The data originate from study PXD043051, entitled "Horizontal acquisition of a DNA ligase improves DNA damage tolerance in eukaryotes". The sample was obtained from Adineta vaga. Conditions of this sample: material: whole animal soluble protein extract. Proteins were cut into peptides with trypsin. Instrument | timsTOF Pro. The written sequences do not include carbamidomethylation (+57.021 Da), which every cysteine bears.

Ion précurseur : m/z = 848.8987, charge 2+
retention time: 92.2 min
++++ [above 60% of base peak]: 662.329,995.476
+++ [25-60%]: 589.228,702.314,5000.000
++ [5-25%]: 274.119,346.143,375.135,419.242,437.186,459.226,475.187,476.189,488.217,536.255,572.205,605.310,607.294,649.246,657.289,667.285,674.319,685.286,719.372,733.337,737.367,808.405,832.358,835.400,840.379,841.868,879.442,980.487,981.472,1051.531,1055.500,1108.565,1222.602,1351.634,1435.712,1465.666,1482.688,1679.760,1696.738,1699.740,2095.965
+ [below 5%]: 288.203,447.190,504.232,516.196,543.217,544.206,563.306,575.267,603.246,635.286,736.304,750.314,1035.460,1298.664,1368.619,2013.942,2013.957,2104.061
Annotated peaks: y2 at 288.203, y3 at 419.242, y5 at 605.310, y6 at 662.329, y8 at 995.476, y9 at 1108.565, y10 at 1222.602, y11 at 1351.634, y12 at 1482.688, b3 at 346.143, b4 at 475.187, b5 at 589.228, b6 at 702.314, b8 at 1035.460, y12-NH3 at 1465.666, y12-NH3(2+) at 733.337, b5-NH3 at 572.205, b6-NH3 at 685.286, b7-NH3 at 832.358, a4 at 447.190, a6 at 674.319, precursor-NH3(2+) at 840.379, int(MEN) at 375.135, int(MENI) at 488.217
Top hit: DVMENIFWGGEMLR
Est. probability: 99%
Monoisotopic mass: 1695.7749 Da; Precursor mass error: +4.7 ppm; Matched intensity: 60%; Bonds covered: 9 of 13; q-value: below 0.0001; Precursor neutral mass: 1695.783 Da; Residues whose order the peaks leave open: D1-V2, F7-W8, G10-E11, L13-R14